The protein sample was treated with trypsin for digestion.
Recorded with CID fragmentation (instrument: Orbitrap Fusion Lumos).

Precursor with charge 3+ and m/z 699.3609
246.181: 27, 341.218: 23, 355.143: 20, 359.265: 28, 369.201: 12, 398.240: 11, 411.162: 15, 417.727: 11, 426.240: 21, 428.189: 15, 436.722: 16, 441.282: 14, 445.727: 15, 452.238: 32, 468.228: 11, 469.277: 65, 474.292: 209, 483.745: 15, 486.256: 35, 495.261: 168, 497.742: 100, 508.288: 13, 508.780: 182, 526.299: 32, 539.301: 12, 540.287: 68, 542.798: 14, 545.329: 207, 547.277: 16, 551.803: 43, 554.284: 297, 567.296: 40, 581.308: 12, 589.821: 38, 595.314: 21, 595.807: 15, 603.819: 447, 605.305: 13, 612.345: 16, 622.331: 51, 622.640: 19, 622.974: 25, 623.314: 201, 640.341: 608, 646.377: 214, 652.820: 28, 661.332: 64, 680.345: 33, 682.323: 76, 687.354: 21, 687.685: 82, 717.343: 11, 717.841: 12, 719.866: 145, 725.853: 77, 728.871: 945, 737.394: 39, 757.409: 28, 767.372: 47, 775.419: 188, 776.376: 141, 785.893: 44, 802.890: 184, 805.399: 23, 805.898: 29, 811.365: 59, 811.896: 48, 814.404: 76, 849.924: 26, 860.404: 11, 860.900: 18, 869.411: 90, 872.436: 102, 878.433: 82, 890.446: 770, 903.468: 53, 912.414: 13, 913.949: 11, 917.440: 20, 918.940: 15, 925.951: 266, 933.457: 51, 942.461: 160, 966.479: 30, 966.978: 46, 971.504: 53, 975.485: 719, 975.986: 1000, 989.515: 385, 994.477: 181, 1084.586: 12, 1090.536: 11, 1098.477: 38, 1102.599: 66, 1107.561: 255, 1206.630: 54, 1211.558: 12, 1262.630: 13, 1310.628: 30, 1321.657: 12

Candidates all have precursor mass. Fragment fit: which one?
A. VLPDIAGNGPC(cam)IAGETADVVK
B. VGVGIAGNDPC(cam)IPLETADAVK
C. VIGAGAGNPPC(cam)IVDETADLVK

The answer is C, VIGAGAGNPPC(cam)IVDETADLVK.

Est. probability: 99%
Fragment matches:
246.181 y2
359.265 y3
474.292 y4
545.329 y5
646.377 y6
775.419 y7
890.446 y8
445.727 y8^2
989.515 y9
495.261 y9^2
1102.599 y10
551.803 y10^2
1262.630 y11
680.345 y12^2
728.871 y13^2
785.893 y14^2
814.404 y15^2
849.924 y16^2
878.433 y17^2
913.949 y18^2
942.461 y19^2
341.218 b4
398.240 b5
469.277 b6
526.299 b7
640.341 b8
737.394 b9
994.477 b11
1107.561 b12
1206.630 b13
1321.657 b14
757.409 y7-H2O
872.436 y8-H2O
436.722 y8-H2O^2
971.504 y9-H2O
486.256 y9-H2O^2
1084.586 y10-H2O
542.798 y10-H2O^2
719.866 y13-H2O^2
805.399 y15-H2O^2
933.457 y19-H2O^2
508.288 b7-H2O
622.331 b8-H2O
623.314 b8-NH3
1090.536 b12-NH3
441.282 a6
612.345 a8
966.479 a11
355.143 internal PPC(cam)
468.228 internal PPC(cam)I
567.296 internal PPC(cam)IV
682.323 internal PPC(cam)IVD
805.898 y15-H2O^2 iso1